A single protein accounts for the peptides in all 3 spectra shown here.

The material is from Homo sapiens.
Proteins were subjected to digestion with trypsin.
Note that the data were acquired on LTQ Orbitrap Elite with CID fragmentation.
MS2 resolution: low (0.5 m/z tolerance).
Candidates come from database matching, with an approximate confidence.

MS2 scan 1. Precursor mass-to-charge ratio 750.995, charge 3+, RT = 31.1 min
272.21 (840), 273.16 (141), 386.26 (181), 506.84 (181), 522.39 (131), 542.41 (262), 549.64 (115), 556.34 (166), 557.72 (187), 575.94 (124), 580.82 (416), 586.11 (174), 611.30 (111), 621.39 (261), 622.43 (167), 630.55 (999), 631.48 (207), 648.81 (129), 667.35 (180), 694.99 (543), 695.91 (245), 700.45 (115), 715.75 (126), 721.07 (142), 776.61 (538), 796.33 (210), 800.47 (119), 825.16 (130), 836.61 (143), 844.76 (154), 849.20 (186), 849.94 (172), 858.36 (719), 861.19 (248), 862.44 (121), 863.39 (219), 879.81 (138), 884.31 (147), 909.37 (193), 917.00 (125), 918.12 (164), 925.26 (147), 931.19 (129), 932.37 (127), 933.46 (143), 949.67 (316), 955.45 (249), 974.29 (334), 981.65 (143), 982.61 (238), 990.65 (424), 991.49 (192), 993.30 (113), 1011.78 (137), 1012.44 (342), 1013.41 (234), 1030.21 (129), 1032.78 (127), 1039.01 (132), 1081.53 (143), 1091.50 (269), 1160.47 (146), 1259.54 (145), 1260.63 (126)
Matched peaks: 272.21 (y2); 386.26 (y3); 700.45 (y5); 863.39 (y6); 1091.50 (y8); 1011.78 (y16++); 1160.47 (b10); 580.82 (b10++); 1259.54 (b11); 630.55 (b11++); 694.99 (b12++); 776.61 (b13++); 858.36 (b14++); 933.46 (b15++); 990.65 (b16++); 1039.01 (b17++); 522.39 (b9-H2O++); 621.39 (b11-H2O++); 981.65 (b16-H2O++); 1260.63 (b11 13C)
ID: TKEEYGHSEVVEYYC[Trioxidation]NPR
Chance of being right: 85%

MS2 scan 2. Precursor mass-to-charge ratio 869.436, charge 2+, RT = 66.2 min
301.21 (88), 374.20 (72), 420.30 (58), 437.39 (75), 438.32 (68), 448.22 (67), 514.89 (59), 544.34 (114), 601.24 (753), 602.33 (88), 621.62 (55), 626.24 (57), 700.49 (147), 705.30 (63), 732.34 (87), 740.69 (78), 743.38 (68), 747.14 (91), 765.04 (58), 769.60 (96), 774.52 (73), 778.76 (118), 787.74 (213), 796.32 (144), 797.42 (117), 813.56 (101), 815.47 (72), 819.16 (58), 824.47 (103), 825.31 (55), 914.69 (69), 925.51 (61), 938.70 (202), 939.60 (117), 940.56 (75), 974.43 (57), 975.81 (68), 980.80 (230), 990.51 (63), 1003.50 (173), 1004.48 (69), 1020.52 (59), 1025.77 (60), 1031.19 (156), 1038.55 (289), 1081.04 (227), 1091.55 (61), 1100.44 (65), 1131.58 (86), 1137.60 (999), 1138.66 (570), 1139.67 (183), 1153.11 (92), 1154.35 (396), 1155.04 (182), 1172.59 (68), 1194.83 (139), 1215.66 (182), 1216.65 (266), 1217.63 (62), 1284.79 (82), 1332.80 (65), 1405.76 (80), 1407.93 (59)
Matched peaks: 544.34 (y5); 601.24 (y6); 700.49 (y7); 813.56 (y8); 914.69 (y9); 1215.66 (y12); 824.47 (b7); 925.51 (b8); 1038.55 (b9); 1137.60 (b10); 1405.76 (b13); 747.14 (b14++); 1020.52 (b9-H2O); 825.31 (b7 13C); 1138.66 (b10 13C)
ID: FSC[Carbamidomethyl]KPGFTIVGPNSVQ
Chance of being right: 99%

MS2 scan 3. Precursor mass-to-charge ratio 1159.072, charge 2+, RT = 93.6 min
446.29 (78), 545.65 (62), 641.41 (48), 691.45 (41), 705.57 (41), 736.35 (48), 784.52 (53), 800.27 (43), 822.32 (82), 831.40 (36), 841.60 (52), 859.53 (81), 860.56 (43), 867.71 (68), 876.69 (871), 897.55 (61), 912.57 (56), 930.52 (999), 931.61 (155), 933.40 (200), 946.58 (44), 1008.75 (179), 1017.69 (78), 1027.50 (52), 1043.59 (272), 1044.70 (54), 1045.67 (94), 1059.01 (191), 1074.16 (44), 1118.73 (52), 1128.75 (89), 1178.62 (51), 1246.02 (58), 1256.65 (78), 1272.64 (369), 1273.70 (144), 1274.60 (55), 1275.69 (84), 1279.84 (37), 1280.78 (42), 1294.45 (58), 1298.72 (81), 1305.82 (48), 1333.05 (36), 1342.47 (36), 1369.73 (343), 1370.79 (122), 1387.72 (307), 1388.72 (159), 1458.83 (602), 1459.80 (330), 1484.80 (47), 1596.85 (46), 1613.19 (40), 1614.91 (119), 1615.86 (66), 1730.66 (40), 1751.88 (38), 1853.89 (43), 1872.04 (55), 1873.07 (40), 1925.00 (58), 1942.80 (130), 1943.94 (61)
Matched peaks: 446.29 (y4); 705.57 (y6); 930.52 (y8); 1043.59 (y9); 1272.64 (y11); 1458.83 (y12); 1614.91 (y14); 1751.88 (y15); 876.69 (y15++); 933.40 (y16++); 1008.75 (y17++); 1059.01 (y18++); 859.53 (b8); 1045.67 (b9); 1274.60 (b11); 1387.72 (b12); 1484.80 (b13); 1872.04 (b16); 1942.80 (b17); 912.57 (y8-H2O); 1596.85 (y14-H2O); 1027.50 (b9-H2O); 1256.65 (b11-H2O); 1369.73 (b12-H2O); 1853.89 (b16-H2O); 1925.00 (b17-H2O); 831.40 (a8); 860.56 (b8 13C); 931.61 (y8 13C); 1044.70 (y9 13C); 1273.70 (y11 13C); 1370.79 (b12-H2O 13C); 1388.72 (b12 13C); 1459.80 (y12 13C); 1615.86 (y14 13C); 1873.07 (b16 13C); 1943.94 (b17 13C)
ID: SITC[Trioxidation]IHGVWTQLPQC[Carbamidomethyl]VAIDK
Chance of being right: 90%

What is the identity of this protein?
Complement factor H (CFH, P08603).

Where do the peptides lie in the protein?
FSCKPGFTIVGPNSVQ (595-610), TKEEYGHSEVVEYYCNPR (645-662), SITCIHGVWTQLPQCVAIDK (730-749).

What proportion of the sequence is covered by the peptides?
54 of 1231 residues; coverage 4%.